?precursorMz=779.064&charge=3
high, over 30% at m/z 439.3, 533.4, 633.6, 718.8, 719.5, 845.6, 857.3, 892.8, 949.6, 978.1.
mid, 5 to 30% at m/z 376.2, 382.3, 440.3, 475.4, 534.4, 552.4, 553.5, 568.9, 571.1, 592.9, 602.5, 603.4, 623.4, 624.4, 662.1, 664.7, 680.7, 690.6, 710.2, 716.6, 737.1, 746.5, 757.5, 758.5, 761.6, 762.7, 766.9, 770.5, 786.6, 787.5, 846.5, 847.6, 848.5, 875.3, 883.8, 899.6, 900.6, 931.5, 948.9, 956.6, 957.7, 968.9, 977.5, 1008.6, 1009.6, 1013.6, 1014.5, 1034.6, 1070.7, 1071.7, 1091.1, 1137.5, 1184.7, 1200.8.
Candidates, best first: {"(tmt)-DTSPGSAYQEGGGLYALGLIH": "99%"}
Modified residues: a TMT 6/10/11-plex tag on the N-terminus | Cleavages seen: 12 of 20 | Source protein: 26S proteasome non-ATPase regulatory subunit 1 (PSMD1, Q99460) | Position in protein: 430-450 | Species: Homo sapiens
Assigned peaks: 892.8 (b16(2+)) | 857.3 (b15(2+)) | 439.3 (y4) | 633.6 (b10(2+)) | 718.8 (b13(2+)) | 533.4 (b3) | 845.6 (b7) | 552.4 (y5) | 623.4 (y6) | 690.6 (b12(2+)) | 1070.7 (y11) | 1071.7 (y11 iso1) | 662.1 (b11(2+)) | 786.6 (y7) | 956.6 (y9) | 382.3 (y3) | 440.3 (y4 iso1) | 1008.6 (b8) | 664.7 (y13(2+)) | 977.5 (b18(2+)) | 846.5 (b7 iso1) | 534.4 (b3 iso1) | 553.5 (y5 iso1) | 1013.6 (y10) | 737.1 (y14-18(2+)) | 1014.5 (y10 iso1) | 899.6 (y8)

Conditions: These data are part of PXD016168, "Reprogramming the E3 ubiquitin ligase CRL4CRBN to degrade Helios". In terms of species, the sample is from Homo sapiens. Sample conditions: run type: fraction series; strain: Jurkat; material: cells; health: T-cell acute lymphoblastic leukemia cell line; time: 4 hours; tmt channels: vehicle (DMSO) x3, ALV1 1 µM, ALV2 1 µM; fraction: 18. Peptides were generated by digestion with trypsin. Spectra from Orbitrap Fusion Lumos, fragmentation method CID. Expect fragment mass errors of up to 0.5 m/z.